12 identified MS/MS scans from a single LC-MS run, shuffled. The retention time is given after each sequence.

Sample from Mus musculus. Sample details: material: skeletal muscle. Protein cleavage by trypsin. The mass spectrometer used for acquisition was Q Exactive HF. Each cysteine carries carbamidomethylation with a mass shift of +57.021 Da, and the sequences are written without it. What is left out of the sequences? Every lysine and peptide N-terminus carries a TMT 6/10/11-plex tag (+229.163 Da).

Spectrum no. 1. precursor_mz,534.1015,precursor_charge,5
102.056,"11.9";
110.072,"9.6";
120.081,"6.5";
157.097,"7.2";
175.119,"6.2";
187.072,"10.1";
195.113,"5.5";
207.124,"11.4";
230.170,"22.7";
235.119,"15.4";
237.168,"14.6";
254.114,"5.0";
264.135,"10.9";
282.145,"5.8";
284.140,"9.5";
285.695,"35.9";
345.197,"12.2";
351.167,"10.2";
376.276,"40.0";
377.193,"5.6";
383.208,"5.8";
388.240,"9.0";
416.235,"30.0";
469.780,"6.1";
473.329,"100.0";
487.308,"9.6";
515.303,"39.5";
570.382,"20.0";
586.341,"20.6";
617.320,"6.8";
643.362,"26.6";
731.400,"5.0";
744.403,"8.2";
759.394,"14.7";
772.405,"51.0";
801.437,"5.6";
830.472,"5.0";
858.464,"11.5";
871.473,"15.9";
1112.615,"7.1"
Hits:
  DAVAGEVVAAPHPWVPPSSPPK - 0.99
Explained peaks:
473.329 y2
772.405 b6
376.276 y1
515.303 b3
285.695 y3²⁺
416.235 b2
643.362 b5
230.170 tag ion
586.341 b4
570.382 y3
871.473 b7
235.119 internal PH
237.168 y2²⁺
345.197 b1
102.056 imm(E)
207.124 internal PH-CO
264.135 internal PPS-H2O
187.072 internal GE
110.072 imm(H)
487.308 a3
284.140 internal PW
388.240 a2
1112.615 b10
617.320 internal PHPWV
469.780 y7²⁺
282.145 internal PPS
383.208 internal PWV
377.193 internal AAPH
195.113 internal PP
Elution time: 62.9 minutes

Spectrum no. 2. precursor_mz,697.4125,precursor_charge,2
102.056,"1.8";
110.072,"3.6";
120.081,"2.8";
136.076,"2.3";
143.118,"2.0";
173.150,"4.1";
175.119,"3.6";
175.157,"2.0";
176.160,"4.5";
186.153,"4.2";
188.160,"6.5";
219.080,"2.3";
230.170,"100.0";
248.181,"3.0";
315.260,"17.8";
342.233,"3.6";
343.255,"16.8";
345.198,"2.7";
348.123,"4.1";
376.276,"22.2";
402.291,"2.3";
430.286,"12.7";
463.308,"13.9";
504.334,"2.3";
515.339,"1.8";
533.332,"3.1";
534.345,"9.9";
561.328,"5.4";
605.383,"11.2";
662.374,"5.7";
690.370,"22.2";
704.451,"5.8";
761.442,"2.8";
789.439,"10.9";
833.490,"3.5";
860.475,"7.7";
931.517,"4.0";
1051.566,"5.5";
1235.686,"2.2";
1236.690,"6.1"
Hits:
  ISMEVAASK - 0.99
Explained peaks:
230.170 tag ion
376.276 y1
690.370 b4
315.260 a1
343.255 b1
463.308 y2
430.286 b2
605.383 y4
789.439 b5
534.345 y3
860.475 b6
704.451 y5
662.374 a4
1051.566 y8
561.328 b3
348.123 internal SME
931.517 b7
833.490 y6
533.332 a3
761.442 a5
219.080 internal SM
402.291 a2
102.056 imm(E)
Elution time: 50.9 minutes

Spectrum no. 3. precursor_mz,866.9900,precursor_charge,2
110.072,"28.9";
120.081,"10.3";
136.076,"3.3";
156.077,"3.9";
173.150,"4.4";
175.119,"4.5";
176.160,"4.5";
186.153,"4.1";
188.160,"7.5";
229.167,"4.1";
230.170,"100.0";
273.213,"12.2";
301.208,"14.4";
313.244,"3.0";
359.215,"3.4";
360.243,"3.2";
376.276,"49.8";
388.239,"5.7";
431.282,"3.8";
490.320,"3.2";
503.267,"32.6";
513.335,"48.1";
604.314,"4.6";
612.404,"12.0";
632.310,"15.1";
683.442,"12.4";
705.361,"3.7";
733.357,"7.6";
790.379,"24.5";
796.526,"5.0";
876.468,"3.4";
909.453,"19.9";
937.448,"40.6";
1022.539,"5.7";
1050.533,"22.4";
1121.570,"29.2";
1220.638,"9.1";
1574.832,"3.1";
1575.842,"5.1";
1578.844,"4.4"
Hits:
  ASDETGFIAVHK - 0.99
Explained peaks:
230.170 tag ion
376.276 y1
513.335 y2
937.448 b7
503.267 b3
1121.570 b9
110.072 imm(H)
790.379 b6
1050.533 b8
909.453 a7
632.310 b4
301.208 b1
683.442 y4
273.213 a1
612.404 y3
120.081 imm(F)
1220.638 b10
733.357 b5
1022.539 a8
388.239 b2
796.526 y5
604.314 a4
705.361 a5
360.243 a2
Elution time: 46.2 minutes

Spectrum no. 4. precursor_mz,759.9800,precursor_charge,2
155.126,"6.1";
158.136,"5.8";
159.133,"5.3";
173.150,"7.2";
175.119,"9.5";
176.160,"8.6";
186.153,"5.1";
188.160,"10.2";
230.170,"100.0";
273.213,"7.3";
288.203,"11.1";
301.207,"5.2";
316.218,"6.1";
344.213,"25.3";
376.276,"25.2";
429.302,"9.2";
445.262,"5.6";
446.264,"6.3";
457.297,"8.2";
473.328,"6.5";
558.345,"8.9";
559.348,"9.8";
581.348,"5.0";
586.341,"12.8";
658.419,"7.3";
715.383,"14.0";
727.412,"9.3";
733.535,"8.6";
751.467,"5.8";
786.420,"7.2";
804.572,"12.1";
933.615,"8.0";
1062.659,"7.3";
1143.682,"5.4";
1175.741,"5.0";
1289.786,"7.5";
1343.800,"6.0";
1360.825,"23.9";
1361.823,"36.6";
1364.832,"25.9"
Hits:
  NLEEAKK - 0.99
Explained peaks:
230.170 tag ion
344.213 b1
376.276 y1
715.383 b4
586.341 b3
804.572 y3
429.302 a2
558.345 a3
733.535 y2
457.297 b2
933.615 y4
1062.659 y5
786.420 b5
316.218 a1
751.467 precursor-NH3²⁺
1143.682 b6
1175.741 y6
Elution time: 32.7 minutes

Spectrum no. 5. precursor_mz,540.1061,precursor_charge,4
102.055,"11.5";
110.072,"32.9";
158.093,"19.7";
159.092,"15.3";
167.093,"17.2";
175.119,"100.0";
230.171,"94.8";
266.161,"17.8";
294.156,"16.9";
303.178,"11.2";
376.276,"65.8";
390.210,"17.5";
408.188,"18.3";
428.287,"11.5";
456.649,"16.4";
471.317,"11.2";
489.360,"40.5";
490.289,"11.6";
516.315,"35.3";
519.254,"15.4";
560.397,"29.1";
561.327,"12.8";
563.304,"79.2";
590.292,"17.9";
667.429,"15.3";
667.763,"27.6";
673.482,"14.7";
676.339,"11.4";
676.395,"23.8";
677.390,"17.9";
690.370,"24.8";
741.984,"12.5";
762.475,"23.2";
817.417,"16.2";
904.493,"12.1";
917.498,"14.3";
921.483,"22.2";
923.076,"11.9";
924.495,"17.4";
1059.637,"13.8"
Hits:
  GKPKPSISWLK - 0.99
Explained peaks:
230.171 tag ion
376.276 y1
489.360 y2
762.475 y4
159.092 imm(W)
1059.637 y7
741.984 b8²⁺
428.287 b6³⁺
Elution time: 57.0 minutes

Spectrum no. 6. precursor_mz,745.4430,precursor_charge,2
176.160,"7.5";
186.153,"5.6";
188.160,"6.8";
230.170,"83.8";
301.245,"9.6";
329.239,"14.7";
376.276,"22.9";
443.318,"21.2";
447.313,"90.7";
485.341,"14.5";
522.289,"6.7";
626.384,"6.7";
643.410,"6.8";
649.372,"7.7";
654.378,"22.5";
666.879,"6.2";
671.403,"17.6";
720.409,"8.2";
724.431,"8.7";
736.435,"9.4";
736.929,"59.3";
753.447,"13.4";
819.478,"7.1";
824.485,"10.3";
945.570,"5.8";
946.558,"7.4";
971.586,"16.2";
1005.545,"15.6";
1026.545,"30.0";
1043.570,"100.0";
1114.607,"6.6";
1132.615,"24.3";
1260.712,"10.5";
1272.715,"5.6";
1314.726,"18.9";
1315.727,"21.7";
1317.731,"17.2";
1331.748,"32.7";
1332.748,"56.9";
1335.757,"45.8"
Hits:
  VRGEVASDAK - 0.99
Explained peaks:
1043.570 b8
447.313 y2
230.170 tag ion
736.929 precursor-NH3²⁺
1026.545 b8-NH3
376.276 y1
654.378 b4-NH3
671.403 b4
1005.545 y8
329.239 b1
485.341 b2
753.447 b5-NH3
824.485 b6-NH3
301.245 a1
736.435 precursor-H2O²⁺
720.409 y5
649.372 y4
819.478 y6
643.410 a4
522.289 b8²⁺
1114.607 b9
Elution time: 23.4 minutes

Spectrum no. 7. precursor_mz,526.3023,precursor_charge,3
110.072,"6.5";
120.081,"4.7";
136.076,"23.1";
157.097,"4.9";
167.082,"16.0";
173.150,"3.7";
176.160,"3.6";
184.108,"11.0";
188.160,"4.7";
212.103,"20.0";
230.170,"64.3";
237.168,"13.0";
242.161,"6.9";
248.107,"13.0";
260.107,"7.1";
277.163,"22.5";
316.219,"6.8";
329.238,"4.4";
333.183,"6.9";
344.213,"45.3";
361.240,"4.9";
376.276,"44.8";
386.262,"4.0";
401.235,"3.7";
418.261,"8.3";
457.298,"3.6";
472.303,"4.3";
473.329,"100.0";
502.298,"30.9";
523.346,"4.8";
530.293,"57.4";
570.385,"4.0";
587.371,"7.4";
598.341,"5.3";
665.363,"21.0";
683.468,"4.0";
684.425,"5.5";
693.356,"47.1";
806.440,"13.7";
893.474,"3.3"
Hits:
  NWYISPNPK - 0.99
Explained peaks:
473.329 y2
230.170 tag ion
530.293 b2
693.356 b3
344.213 b1
376.276 y1
502.298 a2
136.076 imm(Y)
665.363 a3
212.103 internal PN
806.440 b4
237.168 y2²⁺
184.108 internal PN-CO
587.371 y3
316.219 a1
684.425 y4
893.474 b5
Elution time: 52.8 minutes

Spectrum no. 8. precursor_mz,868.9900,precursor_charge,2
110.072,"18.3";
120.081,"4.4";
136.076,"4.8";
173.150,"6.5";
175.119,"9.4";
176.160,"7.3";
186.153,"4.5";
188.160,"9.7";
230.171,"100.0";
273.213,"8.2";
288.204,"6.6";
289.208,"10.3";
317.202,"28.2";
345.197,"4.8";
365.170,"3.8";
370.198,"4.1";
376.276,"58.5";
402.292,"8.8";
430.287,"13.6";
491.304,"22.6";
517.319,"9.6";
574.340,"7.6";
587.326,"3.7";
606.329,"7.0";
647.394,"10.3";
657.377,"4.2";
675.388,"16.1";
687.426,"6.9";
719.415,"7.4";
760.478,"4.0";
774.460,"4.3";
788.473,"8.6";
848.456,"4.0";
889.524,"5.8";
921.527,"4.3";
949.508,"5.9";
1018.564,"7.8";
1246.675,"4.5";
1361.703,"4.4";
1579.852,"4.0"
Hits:
  SLSGTLTELDDK - 0.99
Explained peaks:
230.171 tag ion
376.276 y1
317.202 b1
491.304 y2
675.388 b5
430.287 b2
289.208 a1
647.394 a5
517.319 b3
402.292 a2
788.473 b6
1018.564 b8
574.340 b4
719.415 y4
606.329 y3
949.508 y6
889.524 b7
1246.675 b10
1361.703 b11
657.377 b5-H2O
760.478 a6
848.456 y5
Elution time: 63.2 minutes

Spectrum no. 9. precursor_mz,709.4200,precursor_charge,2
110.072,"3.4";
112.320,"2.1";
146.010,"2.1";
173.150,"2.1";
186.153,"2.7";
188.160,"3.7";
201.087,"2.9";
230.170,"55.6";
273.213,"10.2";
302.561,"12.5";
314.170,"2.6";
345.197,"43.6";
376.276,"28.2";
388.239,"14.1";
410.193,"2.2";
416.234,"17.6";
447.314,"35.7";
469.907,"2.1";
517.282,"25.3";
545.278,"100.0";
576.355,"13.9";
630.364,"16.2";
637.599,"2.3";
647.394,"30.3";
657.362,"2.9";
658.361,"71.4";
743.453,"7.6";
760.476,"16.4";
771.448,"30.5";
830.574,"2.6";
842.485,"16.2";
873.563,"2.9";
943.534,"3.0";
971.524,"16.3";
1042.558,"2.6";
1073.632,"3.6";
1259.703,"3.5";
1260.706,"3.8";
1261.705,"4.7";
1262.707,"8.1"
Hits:
  DAELIAEAK - 0.99
Explained peaks:
545.278 b3
658.361 b4
230.170 tag ion
345.197 b1
447.314 y2
771.448 b5
647.394 y4
376.276 y1
517.282 a3
416.234 b2
760.476 y5
971.524 b7
842.485 b6
630.364 y4-NH3
388.239 a2
576.355 y3
743.453 y5-NH3
1073.632 y8
943.534 a7
201.087 internal AE
873.563 y6
1042.558 b8
314.170 internal AEL
Elution time: 47.5 minutes

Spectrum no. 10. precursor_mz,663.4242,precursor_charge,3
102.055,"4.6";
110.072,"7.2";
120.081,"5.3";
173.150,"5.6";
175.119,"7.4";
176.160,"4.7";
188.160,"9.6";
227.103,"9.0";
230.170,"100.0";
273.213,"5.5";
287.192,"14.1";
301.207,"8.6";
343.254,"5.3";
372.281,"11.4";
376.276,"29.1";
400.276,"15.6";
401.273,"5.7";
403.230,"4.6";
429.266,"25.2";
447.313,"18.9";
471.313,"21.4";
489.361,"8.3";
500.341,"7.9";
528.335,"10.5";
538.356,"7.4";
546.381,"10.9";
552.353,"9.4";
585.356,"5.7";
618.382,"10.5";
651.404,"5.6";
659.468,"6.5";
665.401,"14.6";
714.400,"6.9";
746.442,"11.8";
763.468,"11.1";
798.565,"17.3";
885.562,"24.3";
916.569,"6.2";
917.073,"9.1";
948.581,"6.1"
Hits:
  GIAFQKPEIVAK - 0.99
Explained peaks:
230.170 tag ion
376.276 y1
885.562 y6
471.313 b3
447.313 y2
400.276 b2
665.401 b8²⁺
287.192 b1
746.442 b5
372.281 a2
546.381 y3
618.382 b4
552.353 b6²⁺
227.103 internal PE
659.468 y4
120.081 imm(F)
102.055 imm(E)
Elution time: 56.7 minutes

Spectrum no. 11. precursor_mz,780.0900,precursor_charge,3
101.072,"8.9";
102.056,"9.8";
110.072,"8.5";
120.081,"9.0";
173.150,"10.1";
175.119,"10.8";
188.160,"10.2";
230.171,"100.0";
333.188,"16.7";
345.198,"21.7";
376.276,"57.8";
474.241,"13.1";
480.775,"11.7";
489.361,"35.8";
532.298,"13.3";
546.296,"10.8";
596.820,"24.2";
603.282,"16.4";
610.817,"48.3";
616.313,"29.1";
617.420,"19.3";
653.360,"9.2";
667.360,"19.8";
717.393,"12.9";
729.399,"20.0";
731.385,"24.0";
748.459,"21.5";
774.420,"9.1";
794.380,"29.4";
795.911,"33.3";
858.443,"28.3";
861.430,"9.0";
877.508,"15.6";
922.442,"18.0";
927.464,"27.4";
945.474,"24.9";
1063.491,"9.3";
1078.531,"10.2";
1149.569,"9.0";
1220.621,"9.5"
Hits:
  DEEKMELQEMQLK - 0.90
Explained peaks:
230.171 tag ion
376.276 y1
610.817 b6²⁺
489.361 y2
795.911 b9²⁺
731.385 b8²⁺
345.198 b1
748.459 y4
667.360 b7²⁺
617.420 y3
603.282 b3
877.508 y5
474.241 b2
480.775 b4²⁺
546.296 b5²⁺
102.056 imm(E)
1220.621 b6
774.420 precursor-NH3³⁺
861.430 b10²⁺
101.072 imm(Q)
Elution time: 57.5 minutes

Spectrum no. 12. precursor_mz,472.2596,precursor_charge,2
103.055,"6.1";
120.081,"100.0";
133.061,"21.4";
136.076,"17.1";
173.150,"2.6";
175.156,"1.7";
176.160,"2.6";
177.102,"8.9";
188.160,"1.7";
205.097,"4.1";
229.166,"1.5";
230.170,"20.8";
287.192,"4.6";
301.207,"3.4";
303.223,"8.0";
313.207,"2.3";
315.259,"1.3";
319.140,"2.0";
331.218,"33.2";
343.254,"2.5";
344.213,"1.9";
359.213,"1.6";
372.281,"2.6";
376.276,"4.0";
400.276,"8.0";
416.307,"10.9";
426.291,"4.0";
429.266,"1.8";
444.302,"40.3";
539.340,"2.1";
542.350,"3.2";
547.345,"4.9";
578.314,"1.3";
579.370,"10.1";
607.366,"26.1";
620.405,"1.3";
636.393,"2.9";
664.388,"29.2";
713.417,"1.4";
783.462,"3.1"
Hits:
  TLYGFGG - 0.95
Explained peaks:
120.081 imm(F)
444.302 b2
331.218 b1
664.388 b4
607.366 b3
133.061 y2
230.170 tag ion
136.076 imm(Y)
416.307 a2
579.370 a3
177.102 internal GF-CO
303.223 a1
205.097 internal GF
426.291 b2-H2O
636.393 a4
319.140 y4-H2O
Elution time: 58.6 minutes